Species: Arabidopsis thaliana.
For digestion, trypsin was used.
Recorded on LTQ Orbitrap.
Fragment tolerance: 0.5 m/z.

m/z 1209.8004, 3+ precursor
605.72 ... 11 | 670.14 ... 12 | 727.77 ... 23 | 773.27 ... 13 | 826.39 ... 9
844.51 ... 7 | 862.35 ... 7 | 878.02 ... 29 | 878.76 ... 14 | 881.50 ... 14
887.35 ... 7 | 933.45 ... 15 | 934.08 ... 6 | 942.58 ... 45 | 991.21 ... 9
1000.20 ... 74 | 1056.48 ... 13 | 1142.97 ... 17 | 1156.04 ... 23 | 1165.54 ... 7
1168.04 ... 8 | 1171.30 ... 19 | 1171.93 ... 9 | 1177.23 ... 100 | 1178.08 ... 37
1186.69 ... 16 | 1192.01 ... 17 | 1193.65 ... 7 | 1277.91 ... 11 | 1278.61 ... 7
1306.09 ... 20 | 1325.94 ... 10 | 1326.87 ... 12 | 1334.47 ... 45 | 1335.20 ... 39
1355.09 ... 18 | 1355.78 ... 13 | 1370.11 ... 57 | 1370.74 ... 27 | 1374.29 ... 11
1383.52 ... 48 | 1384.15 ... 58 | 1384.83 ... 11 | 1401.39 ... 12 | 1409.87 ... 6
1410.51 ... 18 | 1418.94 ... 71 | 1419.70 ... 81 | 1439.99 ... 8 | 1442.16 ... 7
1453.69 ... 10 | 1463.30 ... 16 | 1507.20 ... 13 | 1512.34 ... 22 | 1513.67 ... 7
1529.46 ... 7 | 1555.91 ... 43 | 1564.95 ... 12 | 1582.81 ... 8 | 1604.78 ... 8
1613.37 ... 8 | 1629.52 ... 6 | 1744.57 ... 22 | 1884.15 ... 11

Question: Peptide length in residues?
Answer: Length: 34 residues.

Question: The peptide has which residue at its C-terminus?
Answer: Lysine, symbol K.

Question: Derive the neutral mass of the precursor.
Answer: It comes to 3626.379 Da, via (m/z − 1.00728) × 3.

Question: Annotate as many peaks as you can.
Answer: 1177.23 -> prec-H3PO4+++; 1000.20 -> y18++; 1418.94 -> y26++; 1370.11 -> y26-H3PO4++; 1383.52 -> y25++; 942.58 -> y17++; 1334.47 -> y25-H3PO4++; 1555.91 -> y29++; 878.02 -> y16++; 1512.34 -> y28++; 1744.57 -> b17; 1306.09 -> y24-H3PO4++; 1355.09 -> y24++; 1463.30 -> y28-H3PO4++; 933.45 -> y17-H2O++; 881.50 -> y8; 773.27 -> b8-H2O; 1056.48 -> y19++; 1326.87 -> y23++; 670.14 -> y12++; 1374.29 -> b26++; 605.72 -> y11++; 1453.69 -> y13; 1613.37 -> y30++; 1582.81 -> y14; 844.51 -> b9-H2O; 862.35 -> b9; 1193.65 -> y11-NH3; 1629.52 -> b16

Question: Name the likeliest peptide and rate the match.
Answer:
1. SGEEDSSVAGGDES[Phospho]EIDEGDEDQSLEKEESSSSK (very high, 99%)